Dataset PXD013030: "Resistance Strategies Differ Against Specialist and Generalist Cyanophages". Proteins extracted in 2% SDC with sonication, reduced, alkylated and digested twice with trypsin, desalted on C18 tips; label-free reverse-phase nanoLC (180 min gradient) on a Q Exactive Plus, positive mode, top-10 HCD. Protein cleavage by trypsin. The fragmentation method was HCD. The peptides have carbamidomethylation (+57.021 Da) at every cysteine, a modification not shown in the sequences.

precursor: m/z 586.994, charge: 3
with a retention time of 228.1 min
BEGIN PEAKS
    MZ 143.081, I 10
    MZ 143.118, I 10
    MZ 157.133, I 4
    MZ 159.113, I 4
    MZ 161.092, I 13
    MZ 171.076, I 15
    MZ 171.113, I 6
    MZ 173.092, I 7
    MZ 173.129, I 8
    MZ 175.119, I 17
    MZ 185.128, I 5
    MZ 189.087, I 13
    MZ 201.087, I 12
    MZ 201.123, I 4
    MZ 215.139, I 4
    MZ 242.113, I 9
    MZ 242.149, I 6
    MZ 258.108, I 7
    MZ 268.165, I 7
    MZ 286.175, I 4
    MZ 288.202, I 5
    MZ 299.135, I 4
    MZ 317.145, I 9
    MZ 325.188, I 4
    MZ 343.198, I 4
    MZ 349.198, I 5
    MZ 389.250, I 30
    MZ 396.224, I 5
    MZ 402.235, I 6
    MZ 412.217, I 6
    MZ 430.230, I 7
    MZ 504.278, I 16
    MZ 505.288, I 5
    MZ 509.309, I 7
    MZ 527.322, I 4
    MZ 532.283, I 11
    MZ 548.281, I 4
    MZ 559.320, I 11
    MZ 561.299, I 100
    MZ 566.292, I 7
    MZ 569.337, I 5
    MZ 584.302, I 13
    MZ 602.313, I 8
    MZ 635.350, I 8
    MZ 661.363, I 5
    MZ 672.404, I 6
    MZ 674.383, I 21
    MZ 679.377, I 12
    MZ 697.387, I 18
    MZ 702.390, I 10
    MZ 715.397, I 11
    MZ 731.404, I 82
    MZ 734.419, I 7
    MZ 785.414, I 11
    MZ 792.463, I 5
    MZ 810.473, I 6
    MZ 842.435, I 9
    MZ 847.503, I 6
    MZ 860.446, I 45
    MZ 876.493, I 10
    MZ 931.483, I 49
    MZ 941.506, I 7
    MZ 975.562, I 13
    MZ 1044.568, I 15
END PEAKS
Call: STAGIATLLAEGLGDTIR (0.65); or STAGIATLLAEGLGDTLR (0.35)
The sequence fits with Ile and with Leu.
Annotated peaks (best match): 143.118 (GI-CO internal), 157.133 (IA-CO internal), 161.092 (a2), 171.076 (b2-H2O), 171.113 (GI internal), 173.092 (TA internal), 175.119 (y1), 185.128 (IA internal), 189.087 (b2), 201.087 (AE internal), 215.139 (TL internal), 242.113 (b3-H2O), 242.149 (AGI internal), 258.108 (AEG internal), 268.165 (IAT-H2O internal), 286.175 (IAT internal), 288.202 (y2), 299.135 (b4-H2O), 317.145 (b4), 343.198 (TAGI internal), 389.250 (y3), 402.235 (a5), 412.217 (b5-H2O), 430.230 (b5), 504.278 (y4), 561.299 (y5), 584.302 (b7-H2O), 602.313 (b7), 674.383 (y6), 697.387 (b8-H2O), 715.397 (b8), 731.404 (y7), 810.473 (b9-H2O), 842.435 (y8-H2O), 860.446 (y8), 931.483 (y9), 1044.568 (y10)